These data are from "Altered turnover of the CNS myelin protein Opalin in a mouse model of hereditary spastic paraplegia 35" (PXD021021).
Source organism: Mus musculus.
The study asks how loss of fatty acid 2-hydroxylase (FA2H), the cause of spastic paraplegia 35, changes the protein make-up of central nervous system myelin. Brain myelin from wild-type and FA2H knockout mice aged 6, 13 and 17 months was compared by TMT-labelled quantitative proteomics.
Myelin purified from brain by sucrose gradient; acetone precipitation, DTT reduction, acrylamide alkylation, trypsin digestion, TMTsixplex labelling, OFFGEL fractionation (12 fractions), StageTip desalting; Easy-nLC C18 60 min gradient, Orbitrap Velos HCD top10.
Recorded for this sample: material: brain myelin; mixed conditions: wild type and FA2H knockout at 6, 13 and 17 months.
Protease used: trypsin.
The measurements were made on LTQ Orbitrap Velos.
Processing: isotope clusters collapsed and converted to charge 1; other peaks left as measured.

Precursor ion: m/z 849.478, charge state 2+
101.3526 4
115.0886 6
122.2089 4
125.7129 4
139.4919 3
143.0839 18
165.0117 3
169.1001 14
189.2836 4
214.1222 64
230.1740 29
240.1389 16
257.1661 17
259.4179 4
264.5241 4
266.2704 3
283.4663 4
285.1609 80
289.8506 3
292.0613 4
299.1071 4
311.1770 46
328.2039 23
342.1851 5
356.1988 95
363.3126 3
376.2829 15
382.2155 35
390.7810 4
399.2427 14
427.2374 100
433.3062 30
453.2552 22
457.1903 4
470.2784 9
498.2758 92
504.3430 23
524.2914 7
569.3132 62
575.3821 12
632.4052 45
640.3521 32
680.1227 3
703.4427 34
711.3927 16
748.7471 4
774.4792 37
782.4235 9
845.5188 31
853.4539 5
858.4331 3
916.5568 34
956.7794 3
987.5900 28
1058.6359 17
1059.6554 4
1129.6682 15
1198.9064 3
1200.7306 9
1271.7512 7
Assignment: AAAAAAAAAAAAAAAGAAGK(tmt), probability 99%
Share of listed intensity explained: 81% | Bonds covered: 18 of 19 | Protein's organism: Mus musculus | Precursor neutral mass: 1696.941 Da | Stretches of unproven order: none
What each peak is:
427.2374: b6
356.1988: b5
498.2758: b7
285.1609: b4
214.1222: b3
569.3132: b8
632.4052: y5
774.4792: y7
703.4427: y6
916.5568: y9
640.3521: b9
845.5188: y8
433.3062: y2
230.1740: tag ion
987.5900: y10
328.2039: a5
504.3430: y3
143.0839: b2
1058.6359: y11
257.1661: a4
711.3927: b10
376.2829: y1
1129.6682: y12
399.2427: a6
575.3821: y4
782.4235: b11
470.2784: a7
1271.7512: y14
115.0886: a2